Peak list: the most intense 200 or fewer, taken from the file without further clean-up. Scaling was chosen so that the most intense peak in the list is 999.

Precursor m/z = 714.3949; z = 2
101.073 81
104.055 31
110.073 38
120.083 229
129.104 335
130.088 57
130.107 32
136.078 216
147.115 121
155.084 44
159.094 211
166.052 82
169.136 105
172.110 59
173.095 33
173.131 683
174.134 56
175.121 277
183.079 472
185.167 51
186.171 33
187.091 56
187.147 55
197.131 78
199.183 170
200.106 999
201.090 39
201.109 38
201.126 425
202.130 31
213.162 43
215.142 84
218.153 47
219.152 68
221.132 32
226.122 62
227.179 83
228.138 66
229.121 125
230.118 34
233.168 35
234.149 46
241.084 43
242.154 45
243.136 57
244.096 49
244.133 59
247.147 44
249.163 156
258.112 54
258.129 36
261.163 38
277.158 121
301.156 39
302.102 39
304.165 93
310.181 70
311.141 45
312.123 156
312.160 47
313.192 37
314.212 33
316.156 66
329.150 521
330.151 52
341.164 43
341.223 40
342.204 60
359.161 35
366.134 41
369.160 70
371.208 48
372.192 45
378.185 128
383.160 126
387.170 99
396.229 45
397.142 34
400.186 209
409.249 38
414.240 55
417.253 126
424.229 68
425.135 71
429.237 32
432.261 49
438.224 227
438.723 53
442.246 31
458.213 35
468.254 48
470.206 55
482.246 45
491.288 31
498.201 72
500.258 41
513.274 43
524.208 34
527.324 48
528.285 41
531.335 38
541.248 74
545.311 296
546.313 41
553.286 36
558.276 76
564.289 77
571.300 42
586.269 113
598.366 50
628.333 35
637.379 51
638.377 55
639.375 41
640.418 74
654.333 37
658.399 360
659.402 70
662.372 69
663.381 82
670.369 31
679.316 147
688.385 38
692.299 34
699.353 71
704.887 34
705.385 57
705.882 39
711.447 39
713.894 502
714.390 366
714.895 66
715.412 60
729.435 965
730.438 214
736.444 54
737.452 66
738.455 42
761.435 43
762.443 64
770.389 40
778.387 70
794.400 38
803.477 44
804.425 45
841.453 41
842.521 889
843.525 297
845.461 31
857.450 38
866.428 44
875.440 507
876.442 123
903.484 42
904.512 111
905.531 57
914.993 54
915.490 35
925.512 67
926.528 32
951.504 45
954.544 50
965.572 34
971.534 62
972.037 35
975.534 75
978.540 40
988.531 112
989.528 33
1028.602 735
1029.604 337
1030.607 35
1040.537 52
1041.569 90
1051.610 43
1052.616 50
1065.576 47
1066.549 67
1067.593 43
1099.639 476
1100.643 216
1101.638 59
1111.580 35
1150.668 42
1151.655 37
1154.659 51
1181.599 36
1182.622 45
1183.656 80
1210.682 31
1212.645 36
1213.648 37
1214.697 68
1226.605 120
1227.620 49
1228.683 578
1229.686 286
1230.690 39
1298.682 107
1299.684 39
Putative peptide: AQEAWLAIQLER
Confidence in the match: firm
Mods: none; Calculated monoisotopic mass: 1426.7569 Da; Mass error: +12.9 ppm; Matched intensity: 51%; Bond coverage: 10 of 11; Protein's organism: Carnobacterium maltaromaticum; Measured neutral mass: 1426.775 Da
Fragment annotation: 200.106 b2, 729.435 y6, 842.521 y7, 1028.602 y8, 1228.683 y10, 329.150 b3, 1099.639 y9, 183.079 b2-NH3, 714.390 prec²⁺, 658.399 y5, 1029.604 y8 13C, 843.525 y7 13C, 545.311 y4, 1229.686 y10 13C, 175.121 y1, 1100.643 y9 13C, 730.438 y6 13C, 159.094 Imm-W, 400.186 b4, 312.123 b3-NH3, 383.160 b4-NH3, 417.253 y3, 586.269 b5, 387.170 int. EAW, 304.165 y2, 215.142 int. LE-CO, 101.073 Imm-Q, 558.276 a5, 699.353 b6, 369.160 int. EAW-H2O, 659.402 y5 13C, 714.895 prec²⁺ 13C, 1101.638 y9 13C2, 172.110 a2, 243.136 int. LE, 705.385 prec-H2O²⁺, 258.112 int. QE, 330.151 b3 13C, 372.192 a4, 311.141 b3-H2O, 242.154 int. IQ, 500.258 int. EAWL, 528.285 y4-NH3, 546.313 y4 13C, 770.389 b7, 1230.690 y10 13C2, 201.090 int. EA, 705.882 prec-H2O²⁺ 13C, 301.156 a3, 201.109 b2 13C, 313.192 int. AIQ, 258.129 int. AW, 1030.607 y8 13C2, 230.118 int. QE-CO, 173.095 int. EA-CO, 1210.682 y10-H2O, 670.369 y11-NH3²⁺
Likely interfering peptide: SIDADYVMVTVGR, 2+, precursor 713.36. Ions: 201.126 b2, 316.156 b3, 432.261 y4, 531.335 y5, 662.372 y6

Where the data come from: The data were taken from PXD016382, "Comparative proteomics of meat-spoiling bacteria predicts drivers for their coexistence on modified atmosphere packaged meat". The protease here was trypsin. Acquisition: HCD on Q Exactive HF-X.